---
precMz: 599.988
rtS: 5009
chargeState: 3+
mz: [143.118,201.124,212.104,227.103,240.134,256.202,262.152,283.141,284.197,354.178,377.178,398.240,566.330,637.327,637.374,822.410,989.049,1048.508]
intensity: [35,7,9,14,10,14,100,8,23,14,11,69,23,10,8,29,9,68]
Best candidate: [Carbamidomethyl]-ILNPAAIPEGQFIDSR (fair, 75%)
Observed mass: 1796.942 Da
Marked peaks:
- y2, 262.152
- y3, 377.178
- y5, 637.327
- y7, 822.410
- y9, 1048.508
- b2, 284.197
- b3, 398.240
- b5, 566.330
- b6, 637.374
- a1, 143.118
- a2, 256.202
- internal-NP, 212.104
- internal-PE, 227.103
- internal-PAA, 240.134
- internal-NPA, 283.141
- internal-NPAA, 354.178

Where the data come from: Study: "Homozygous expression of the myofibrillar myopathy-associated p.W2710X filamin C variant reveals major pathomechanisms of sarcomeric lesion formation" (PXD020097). The sample was taken from Mus musculus. The study examines homozygous knock-in mice carrying the myofibrillar myopathy-associated filamin C p.W2711X truncation to uncover mechanisms of sarcomeric lesion formation. Type I and type II fibers were laser-microdissected from soleus muscle of homozygous and wild-type mice and compared by label-free spectral-counting proteomics. The proteins underwent trypsin digestion. The peptides were measured on Q Exactive.